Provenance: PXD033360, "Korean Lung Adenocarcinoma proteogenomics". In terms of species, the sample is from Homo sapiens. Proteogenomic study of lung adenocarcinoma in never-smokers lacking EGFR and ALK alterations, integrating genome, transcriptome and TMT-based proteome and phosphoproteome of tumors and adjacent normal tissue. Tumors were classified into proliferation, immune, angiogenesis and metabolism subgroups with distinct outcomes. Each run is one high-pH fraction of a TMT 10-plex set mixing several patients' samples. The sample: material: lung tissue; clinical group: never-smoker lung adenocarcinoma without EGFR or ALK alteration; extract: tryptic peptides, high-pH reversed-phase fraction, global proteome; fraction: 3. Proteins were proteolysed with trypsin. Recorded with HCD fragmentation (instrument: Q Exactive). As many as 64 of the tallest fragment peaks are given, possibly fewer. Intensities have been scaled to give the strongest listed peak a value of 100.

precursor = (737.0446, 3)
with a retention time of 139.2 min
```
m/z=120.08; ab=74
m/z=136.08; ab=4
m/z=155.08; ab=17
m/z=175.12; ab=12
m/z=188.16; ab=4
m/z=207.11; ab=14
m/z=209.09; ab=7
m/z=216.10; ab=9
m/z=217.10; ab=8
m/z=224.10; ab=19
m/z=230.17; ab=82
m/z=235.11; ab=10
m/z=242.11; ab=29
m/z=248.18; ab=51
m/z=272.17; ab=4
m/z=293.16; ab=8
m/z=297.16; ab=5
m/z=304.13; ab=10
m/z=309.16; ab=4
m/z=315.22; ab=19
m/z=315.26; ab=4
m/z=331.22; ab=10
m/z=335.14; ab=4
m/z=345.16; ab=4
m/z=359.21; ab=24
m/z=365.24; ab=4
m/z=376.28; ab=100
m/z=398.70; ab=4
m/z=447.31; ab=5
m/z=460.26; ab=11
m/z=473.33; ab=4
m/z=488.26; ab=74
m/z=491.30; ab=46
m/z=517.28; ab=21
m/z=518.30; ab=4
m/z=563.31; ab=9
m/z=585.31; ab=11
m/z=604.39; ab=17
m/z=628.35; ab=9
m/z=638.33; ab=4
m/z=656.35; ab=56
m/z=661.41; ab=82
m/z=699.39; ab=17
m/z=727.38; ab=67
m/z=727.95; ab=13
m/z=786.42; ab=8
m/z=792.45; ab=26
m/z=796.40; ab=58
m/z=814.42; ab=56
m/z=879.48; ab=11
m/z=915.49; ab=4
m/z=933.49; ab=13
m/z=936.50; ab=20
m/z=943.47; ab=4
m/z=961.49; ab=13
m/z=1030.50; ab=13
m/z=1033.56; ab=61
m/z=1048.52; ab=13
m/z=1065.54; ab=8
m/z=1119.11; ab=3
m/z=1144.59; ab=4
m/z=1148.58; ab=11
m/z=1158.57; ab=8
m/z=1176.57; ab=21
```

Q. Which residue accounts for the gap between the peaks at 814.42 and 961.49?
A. Delta = 147.07; match: phenylalanine (F) (residue mass 147.07).

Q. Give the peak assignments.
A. 376.28 [y1] | 491.30 [y2] | 604.39 [y3] | 661.41 [y4] | 792.45 [y5] | 879.48 [y6] | 936.50 [y7] | 1033.56 [y8] | 517.28 [y8(2+)] | 359.21 [b1] | 488.26 [b2] | 585.31 [b3] | 656.35 [b4] | 727.38 [b5] | 814.42 [b6] | 961.49 [b7] | 1048.52 [b8] | 1176.57 [b9] | 1144.59 [y9-NH3] | 638.33 [b4-H2O] | 796.40 [b6-H2O] | 943.47 [b7-H2O] | 1030.50 [b8-H2O] | 1158.57 [b9-H2O] | 331.22 [a1] | 460.26 [a2] | 628.35 [a4] | 699.39 [a5] | 786.42 [a6] | 933.49 [a7] | 1148.58 [a9] | 155.08 [int PG] | 207.11 [int SF-CO] | 216.10 [int SQ] | 217.10 [int SF-H2O] | 224.10 [int PGS-H2O] | 235.11 [int SF] | 242.11 [int PGS] | 120.08 [imm F] | 230.17 [whole tag]

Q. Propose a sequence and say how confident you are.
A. [+229.1629]-EEPAASFSQPGSMGLDK[+229.1629]
Assignment confidence: confident, 99%

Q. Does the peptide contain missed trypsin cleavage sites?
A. Missed cleavages: none.